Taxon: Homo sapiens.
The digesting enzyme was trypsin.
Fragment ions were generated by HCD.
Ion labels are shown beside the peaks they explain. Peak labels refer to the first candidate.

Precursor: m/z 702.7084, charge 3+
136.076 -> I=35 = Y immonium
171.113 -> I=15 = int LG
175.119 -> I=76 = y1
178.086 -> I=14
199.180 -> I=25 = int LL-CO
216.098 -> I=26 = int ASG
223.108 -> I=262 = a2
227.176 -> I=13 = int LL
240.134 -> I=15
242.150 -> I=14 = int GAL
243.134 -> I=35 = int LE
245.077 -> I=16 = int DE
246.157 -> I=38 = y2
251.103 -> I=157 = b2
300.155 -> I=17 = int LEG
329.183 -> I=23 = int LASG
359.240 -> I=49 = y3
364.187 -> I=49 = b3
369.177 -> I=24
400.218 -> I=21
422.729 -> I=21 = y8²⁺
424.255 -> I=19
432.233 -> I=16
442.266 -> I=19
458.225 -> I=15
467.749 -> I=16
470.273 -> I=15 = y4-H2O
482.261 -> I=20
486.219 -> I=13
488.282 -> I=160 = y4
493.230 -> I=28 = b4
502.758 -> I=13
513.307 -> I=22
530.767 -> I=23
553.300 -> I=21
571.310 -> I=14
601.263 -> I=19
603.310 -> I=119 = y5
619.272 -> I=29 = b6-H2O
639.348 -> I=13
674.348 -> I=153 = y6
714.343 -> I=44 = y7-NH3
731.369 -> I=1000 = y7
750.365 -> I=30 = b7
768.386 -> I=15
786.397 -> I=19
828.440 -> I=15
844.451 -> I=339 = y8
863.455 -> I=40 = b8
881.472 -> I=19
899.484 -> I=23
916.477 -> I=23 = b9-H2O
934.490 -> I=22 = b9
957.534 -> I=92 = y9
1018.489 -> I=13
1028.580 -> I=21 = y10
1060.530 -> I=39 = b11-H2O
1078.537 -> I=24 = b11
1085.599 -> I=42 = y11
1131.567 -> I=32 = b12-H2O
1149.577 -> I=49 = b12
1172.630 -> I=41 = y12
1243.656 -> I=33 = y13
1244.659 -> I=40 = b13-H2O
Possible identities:
1. SYLEGSLLASGALLGADELAR, probability 0.99
PTMs: none | Elemental formula: C92H152N24O32 | Theoretical neutral mass: 2105.1004 Da | Mass error: +1.4 ppm | Intensity explained: 89% | Bonds covered: 17 of 20 | Source protein: Phosphatidylinositol polyphosphate 5-phosphatase type IV (INPP5E, Q9NRR6) | Taxon: Homo sapiens | Neutral mass: 2105.103 Da | Order not fixed by the main ion series: S1-Y2, G5-L7